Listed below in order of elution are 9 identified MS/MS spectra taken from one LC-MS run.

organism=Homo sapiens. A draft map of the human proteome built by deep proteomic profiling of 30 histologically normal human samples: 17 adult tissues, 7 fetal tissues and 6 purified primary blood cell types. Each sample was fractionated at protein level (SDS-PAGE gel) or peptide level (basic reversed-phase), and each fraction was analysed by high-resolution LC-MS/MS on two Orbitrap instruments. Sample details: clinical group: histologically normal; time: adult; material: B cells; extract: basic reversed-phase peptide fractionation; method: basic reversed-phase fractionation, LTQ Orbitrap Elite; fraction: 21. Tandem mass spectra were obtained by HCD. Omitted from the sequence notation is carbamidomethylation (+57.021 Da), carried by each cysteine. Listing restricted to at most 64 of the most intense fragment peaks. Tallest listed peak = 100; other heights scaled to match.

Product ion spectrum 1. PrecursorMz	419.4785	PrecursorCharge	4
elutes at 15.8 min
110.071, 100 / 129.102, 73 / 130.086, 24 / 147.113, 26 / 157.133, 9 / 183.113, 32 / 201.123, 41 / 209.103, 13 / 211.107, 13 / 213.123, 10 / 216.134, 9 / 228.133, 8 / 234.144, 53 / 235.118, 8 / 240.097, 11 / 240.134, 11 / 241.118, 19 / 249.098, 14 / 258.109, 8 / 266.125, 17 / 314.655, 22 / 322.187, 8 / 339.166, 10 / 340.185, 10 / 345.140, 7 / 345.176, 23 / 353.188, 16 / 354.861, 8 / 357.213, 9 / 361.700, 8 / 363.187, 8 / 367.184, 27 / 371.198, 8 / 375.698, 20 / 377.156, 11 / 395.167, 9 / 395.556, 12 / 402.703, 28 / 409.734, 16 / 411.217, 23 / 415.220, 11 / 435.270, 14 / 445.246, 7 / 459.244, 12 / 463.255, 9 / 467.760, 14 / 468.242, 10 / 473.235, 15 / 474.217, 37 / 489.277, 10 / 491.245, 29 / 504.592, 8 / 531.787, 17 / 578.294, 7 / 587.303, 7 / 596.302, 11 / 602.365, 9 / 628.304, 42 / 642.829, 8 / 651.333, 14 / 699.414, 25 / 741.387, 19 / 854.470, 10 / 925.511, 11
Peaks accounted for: 147.113: y1, 234.144: y2, 363.187: y3, 491.245: y4, 628.304: y5, 314.655: y5^2, 741.387: y6, 371.198: y6^2, 854.470: y7, 925.511: y8, 463.255: y8^2, 531.787: y9^2, 354.861: y9^3, 357.213: b3, 375.698: b6^2, 411.217: b7^2, 467.760: b8^2, 395.556: b10^3, 129.102: y1-H2O, 130.086: y1-NH3, 216.134: y2-H2O, 345.176: y3-H2O, 473.235: y4-H2O, 474.217: y4-NH3, 587.303: y10-NH3^2, 651.333: y11-NH3^2, 240.134: b2-H2O, 241.118: b2-NH3, 340.185: b3-NH3, 468.242: b4-NH3, 596.302: b5-NH3, 367.184: b6-NH3^2, 402.703: b7-NH3^2, 459.244: b8-NH3^2, 415.220: precursor-NH3^4, 209.103: internal HA, 228.133: internal VQ, 240.097: internal QE-H2O, 258.109: internal QE, 266.125: internal QH, 322.187: internal HAL, 345.140: internal QES, 377.156: internal HQE-H2O, 395.167: internal HQE, 435.270: internal HALI, 110.071: imm. H
Top hit: KEVQQHALIHQESK - very high
Share of listed intensity explained: 78%; Bonds covered: 10 of 13; Source protein: Zinc finger X-chromosomal protein (ZFX, P17010); Protein's organism: Homo sapiens

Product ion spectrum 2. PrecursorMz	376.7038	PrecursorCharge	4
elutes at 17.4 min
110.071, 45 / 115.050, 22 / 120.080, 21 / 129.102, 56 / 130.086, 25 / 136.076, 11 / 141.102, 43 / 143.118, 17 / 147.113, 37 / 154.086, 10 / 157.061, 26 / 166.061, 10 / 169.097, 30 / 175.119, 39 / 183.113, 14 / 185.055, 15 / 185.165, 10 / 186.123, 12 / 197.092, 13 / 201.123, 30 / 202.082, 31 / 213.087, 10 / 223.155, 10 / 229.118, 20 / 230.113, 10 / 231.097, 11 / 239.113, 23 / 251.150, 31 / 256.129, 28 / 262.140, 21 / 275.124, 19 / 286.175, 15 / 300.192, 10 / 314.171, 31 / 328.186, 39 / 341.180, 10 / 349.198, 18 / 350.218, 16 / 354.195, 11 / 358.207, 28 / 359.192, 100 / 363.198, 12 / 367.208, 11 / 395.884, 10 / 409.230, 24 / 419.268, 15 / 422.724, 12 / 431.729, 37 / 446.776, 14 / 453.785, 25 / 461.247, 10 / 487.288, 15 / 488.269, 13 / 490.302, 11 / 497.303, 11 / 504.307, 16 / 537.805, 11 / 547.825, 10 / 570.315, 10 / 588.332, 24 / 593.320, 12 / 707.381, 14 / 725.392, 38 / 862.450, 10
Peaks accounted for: 147.113: y1, 262.140: y2, 359.192: y3, 487.288: y4, 588.332: y5, 725.392: y6, 363.198: y6^2, 862.450: y7, 431.729: y7^2, 488.269: y8^2, 537.805: y9^2, 202.082: b2, 129.102: y1-H2O, 130.086: y1-NH3, 341.180: y3-H2O, 707.381: y6-H2O, 354.195: y6-H2O^2, 422.724: y7-H2O^2, 593.320: y10-H2O^2, 185.055: b2-NH3, 328.186: internal VEV, 349.198: internal HTK-H2O, 350.218: internal VLH, 367.208: internal HTK, 110.071: imm. H
Top hit: SNVEVLHHTKPDK - very high
Share of listed intensity explained: 47%; Bonds covered: 10 of 12; Source protein: Transducin-like enhancer protein 3 (TLE3, Q04726); Protein's organism: Homo sapiens

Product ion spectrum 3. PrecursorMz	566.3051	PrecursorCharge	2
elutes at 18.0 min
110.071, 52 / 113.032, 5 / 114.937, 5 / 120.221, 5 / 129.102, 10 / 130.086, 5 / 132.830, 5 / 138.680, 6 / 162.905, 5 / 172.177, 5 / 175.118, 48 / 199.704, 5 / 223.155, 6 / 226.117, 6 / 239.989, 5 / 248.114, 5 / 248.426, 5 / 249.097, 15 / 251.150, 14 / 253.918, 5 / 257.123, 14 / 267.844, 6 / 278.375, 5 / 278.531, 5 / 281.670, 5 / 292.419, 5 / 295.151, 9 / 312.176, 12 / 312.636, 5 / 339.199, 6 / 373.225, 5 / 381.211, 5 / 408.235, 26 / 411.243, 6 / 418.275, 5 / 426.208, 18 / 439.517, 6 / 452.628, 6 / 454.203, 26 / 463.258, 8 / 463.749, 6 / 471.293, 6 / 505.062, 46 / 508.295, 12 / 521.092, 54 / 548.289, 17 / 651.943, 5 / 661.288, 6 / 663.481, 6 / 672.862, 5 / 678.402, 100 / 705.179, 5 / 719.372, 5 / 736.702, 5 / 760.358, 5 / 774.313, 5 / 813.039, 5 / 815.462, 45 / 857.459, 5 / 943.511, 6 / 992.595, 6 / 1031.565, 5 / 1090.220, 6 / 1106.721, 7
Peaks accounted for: 175.118: y1, 312.176: y2, 411.243: y3, 508.295: y4, 678.402: y6, 815.462: y7, 408.235: y7^2, 943.511: y8, 454.203: b4, 295.151: y2-NH3, 548.289: y5-NH3, 463.749: y8-NH3^2, 426.208: a4, 223.155: internal HL-CO, 251.150: internal HL, 110.071: imm. H
Top hit: STQHLGPVHR - very high
Share of listed intensity explained: 52%; Bonds covered: 7 of 9; Source protein: Nck-associated protein 1-like (NCKAP1L, P55160); Protein's organism: Homo sapiens

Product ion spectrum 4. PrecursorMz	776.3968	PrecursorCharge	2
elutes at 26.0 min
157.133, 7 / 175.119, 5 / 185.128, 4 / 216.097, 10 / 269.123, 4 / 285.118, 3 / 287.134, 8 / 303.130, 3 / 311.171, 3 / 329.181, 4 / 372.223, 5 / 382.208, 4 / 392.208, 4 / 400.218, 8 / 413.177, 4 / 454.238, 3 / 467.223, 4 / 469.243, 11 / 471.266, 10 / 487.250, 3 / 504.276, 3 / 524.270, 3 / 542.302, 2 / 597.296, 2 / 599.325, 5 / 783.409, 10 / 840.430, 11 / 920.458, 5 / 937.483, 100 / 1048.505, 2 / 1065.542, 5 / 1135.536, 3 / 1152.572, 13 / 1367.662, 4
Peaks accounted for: 175.119: y1, 471.266: y4, 542.302: y5, 599.325: y6, 783.409: y8, 392.208: y8^2, 840.430: y9, 937.483: y10, 469.243: y10^2, 1065.542: y11, 1152.572: y12, 1367.662: y15, 185.128: b2, 329.181: b4, 400.218: b5, 487.250: b6, 454.238: y4-NH3, 920.458: y10-NH3, 1048.505: y11-NH3, 524.270: y11-H2O^2, 311.171: b4-H2O, 382.208: b5-H2O, 597.296: b7-H2O, 157.133: a2, 372.223: a5, 216.097: internal SQ, 269.123: internal ASQ-H2O, 287.134: internal ASQ, 303.130: internal SGAS, 467.223: internal PGPSGA
Top hit: ALSGASQPGPSGAPAQR - very high
Share of listed intensity explained: 96%; Bonds covered: 11 of 16; Source protein: Reticulophagy regulator 3 (RETREG3, Q86VR2); Protein's organism: Homo sapiens

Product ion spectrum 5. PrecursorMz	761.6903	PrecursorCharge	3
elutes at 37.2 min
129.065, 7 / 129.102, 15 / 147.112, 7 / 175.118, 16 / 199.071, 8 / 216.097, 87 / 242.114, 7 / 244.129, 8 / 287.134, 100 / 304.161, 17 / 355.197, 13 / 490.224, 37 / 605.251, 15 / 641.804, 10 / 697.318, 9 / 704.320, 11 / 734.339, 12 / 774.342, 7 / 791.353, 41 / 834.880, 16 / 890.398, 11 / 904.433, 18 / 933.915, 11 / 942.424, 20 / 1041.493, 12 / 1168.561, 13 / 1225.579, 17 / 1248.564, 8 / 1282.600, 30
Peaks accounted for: 175.118: y1, 304.161: y2, 490.224: y4, 605.251: y5, 704.320: y6, 791.353: y7, 904.433: y8, 1041.493: y9, 1225.579: y11, 1282.600: y12, 641.804: y12^2, 734.339: y14^2, 834.880: y16^2, 942.424: y18^2, 216.097: b2, 287.134: b3, 697.318: y13-NH3^2, 890.398: y17-NH3^2, 933.915: y18-NH3^2, 199.071: b2-NH3, 242.114: internal GPS
Top hit: TNALSQSNGQGPSHLSVDGEER - very high
Share of listed intensity explained: 87%; Bonds covered: 15 of 21; Source protein: E3 ubiquitin-protein ligase UBR4 (UBR4, Q5T4S7); Protein's organism: Homo sapiens

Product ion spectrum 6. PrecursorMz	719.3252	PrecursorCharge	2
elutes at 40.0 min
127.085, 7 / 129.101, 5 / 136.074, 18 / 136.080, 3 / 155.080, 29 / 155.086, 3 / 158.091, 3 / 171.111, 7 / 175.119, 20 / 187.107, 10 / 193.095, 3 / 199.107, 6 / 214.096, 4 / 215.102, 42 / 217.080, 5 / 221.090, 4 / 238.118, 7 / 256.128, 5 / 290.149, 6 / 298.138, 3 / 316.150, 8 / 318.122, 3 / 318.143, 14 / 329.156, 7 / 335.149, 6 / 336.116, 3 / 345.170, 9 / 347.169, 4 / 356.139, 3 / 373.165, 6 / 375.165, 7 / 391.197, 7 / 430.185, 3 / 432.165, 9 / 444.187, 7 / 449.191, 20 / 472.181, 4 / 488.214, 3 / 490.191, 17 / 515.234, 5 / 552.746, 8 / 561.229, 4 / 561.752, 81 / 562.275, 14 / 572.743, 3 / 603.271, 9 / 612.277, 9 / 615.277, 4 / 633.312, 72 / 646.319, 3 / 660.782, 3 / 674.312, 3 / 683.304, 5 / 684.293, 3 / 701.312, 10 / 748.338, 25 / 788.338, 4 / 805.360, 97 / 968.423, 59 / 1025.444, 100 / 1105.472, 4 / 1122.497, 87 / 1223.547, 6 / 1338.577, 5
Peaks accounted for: 175.119: y1, 335.149: y2, 449.191: y3, 562.275: y4, 633.312: y5, 748.338: y6, 805.360: y7, 968.423: y8, 1025.444: y9, 1122.497: y10, 561.752: y10^2, 1223.547: y11, 612.277: y11^2, 1338.577: y12, 215.102: b2, 316.150: b3, 158.091: y1-NH3, 318.122: y2-NH3, 432.165: y3-NH3, 788.338: y7-NH3, 1105.472: y10-NH3, 552.746: y10-H2O^2, 603.271: y11-H2O^2, 660.782: y12-H2O^2, 298.138: b3-H2O, 615.277: b6-H2O, 187.107: a2, 127.085: internal PG-CO, 155.080: internal PG, 171.111: internal TP-CO, 193.095: internal GY-CO, 199.107: internal TP, 217.080: internal DT, 221.090: internal GY, 238.118: internal TPG-H2O, 256.128: internal TPG, 318.143: internal PGY, 336.116: internal YGD, 375.165: internal PGYG, 490.191: internal PGYGD, 561.229: internal PGYGDA, 136.074: imm. Y
Top hit: VDTPGYGDAINCR - very high
Share of listed intensity explained: 89%; Bonds covered: 12 of 12; Source protein: Septin-2 (SEPTIN2, Q15019); Protein's organism: Homo sapiens

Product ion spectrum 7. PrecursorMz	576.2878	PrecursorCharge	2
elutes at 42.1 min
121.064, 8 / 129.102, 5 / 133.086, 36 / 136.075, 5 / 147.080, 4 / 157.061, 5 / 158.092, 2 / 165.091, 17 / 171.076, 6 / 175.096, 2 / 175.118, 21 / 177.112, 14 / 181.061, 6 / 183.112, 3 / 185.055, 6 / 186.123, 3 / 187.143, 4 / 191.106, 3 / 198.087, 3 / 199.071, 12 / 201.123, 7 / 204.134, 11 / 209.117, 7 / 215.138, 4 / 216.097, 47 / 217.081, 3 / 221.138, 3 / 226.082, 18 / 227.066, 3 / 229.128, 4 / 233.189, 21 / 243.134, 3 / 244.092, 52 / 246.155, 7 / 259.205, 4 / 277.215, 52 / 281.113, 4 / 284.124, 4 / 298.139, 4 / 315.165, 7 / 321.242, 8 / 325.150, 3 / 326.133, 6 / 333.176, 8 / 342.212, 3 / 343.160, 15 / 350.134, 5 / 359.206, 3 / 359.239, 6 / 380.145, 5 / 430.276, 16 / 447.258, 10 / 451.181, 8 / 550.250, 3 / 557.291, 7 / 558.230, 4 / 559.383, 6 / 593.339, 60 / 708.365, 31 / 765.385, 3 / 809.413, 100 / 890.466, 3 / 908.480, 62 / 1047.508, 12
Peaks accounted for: 175.118: y1, 246.155: y2, 359.239: y3, 430.276: y4, 593.339: y5, 708.365: y6, 809.413: y7, 908.480: y8, 244.092: b2, 343.160: b3, 158.092: y1-NH3, 229.128: y2-NH3, 342.212: y3-NH3, 890.466: y8-H2O, 226.082: b2-H2O, 227.066: b2-NH3, 325.150: b3-H2O, 326.133: b3-NH3, 216.097: a2, 315.165: a3, 183.112: internal VT-H2O, 199.071: internal TD-H2O, 201.123: internal VT, 217.081: internal TD, 350.134: internal DYA, 380.145: internal TDY, 451.181: internal TDYA, 136.075: imm. Y
Top hit: NEVTDYAIAR - very high
Share of listed intensity explained: 63%; Bonds covered: 8 of 9; Source protein: DNA replication licensing factor MCM6 (MCM6, Q14566); Protein's organism: Homo sapiens

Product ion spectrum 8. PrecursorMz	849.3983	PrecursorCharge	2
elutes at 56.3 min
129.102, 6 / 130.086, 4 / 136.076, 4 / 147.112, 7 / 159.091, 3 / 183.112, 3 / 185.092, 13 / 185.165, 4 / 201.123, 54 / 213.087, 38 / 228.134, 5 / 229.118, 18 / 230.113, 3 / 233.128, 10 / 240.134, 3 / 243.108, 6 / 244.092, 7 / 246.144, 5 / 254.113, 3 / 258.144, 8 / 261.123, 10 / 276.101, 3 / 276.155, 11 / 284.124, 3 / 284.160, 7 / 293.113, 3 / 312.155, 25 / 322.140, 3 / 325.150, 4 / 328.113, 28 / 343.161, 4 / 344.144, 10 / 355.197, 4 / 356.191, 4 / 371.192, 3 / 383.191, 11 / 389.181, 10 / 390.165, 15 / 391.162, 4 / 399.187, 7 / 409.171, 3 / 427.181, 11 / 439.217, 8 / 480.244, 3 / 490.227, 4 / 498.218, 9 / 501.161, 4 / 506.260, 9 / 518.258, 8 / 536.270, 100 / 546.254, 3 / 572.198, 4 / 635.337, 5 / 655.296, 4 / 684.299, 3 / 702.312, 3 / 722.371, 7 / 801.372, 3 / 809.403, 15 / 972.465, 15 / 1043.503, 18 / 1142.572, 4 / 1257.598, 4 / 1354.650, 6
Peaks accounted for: 147.112: y1, 276.155: y2, 439.217: y3, 536.270: y4, 635.337: y5, 722.371: y6, 809.403: y7, 972.465: y8, 1043.503: y9, 1142.572: y10, 1257.598: y11, 1354.650: y12, 229.118: b2, 344.144: b3, 655.296: b6, 129.102: y1-H2O, 130.086: y1-NH3, 258.144: y2-H2O, 518.258: y4-H2O, 201.123: a2, 185.092: internal DP-CO, 213.087: internal DP, 233.128: internal PY-CO, 261.123: internal PY, 284.160: internal SVP, 293.113: internal YE, 312.155: internal PDV, 322.140: internal AYS, 328.113: internal DPD, 371.192: internal SSVP, 383.191: internal PDVA, 390.165: internal PYE, 409.171: internal AYSS, 427.181: internal DPDV, 546.254: internal PDVAY, 136.076: imm. Y
Top hit: DIDPDVAYSSVPYEK - very high
Share of listed intensity explained: 80%; Bonds covered: 13 of 14; Source protein: Leukotriene A-4 hydrolase (LTA4H, P09960); Protein's organism: Homo sapiens

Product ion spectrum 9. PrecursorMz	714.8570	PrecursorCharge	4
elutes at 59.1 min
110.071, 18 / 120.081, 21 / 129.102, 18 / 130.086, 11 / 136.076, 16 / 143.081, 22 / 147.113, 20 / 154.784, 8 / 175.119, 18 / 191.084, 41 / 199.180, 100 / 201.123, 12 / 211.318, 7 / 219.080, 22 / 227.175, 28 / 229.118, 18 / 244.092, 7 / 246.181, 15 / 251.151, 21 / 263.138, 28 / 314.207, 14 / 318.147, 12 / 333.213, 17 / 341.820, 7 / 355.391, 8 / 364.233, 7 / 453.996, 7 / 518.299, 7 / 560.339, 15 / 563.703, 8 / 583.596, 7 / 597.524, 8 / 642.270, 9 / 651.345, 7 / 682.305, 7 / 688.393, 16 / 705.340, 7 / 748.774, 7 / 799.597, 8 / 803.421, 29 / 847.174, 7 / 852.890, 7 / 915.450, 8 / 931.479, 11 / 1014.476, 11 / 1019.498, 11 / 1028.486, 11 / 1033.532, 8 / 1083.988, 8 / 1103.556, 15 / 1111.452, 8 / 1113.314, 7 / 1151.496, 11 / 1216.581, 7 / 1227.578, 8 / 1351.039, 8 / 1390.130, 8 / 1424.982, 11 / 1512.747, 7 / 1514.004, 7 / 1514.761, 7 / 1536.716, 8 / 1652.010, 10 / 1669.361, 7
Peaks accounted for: 147.113: y1, 246.181: y2, 333.213: y3, 560.339: y5, 688.393: y6, 803.421: y7, 931.479: y8, 1103.556: y10, 1512.747: y13, 227.175: b2, 314.207: b3, 129.102: y1-H2O, 130.086: y1-NH3, 1019.498: y18-NH3^2, 199.180: a2, 191.084: internal SM-CO, 201.123: internal LS, 219.080: internal SM, 229.118: internal VE, 244.092: internal QD, 318.147: internal SMV, 682.305: internal PHHYF, 110.071: imm. H, 120.081: imm. F, 136.076: imm. Y
Top hit: LLSMVEEGNPHHYFVATQDQNLSVK - high
Share of listed intensity explained: 58%; Bonds covered: 11 of 24; Source protein: rRNA-processing protein UTP23 homolog (UTP23, Q9BRU9); Protein's organism: Homo sapiens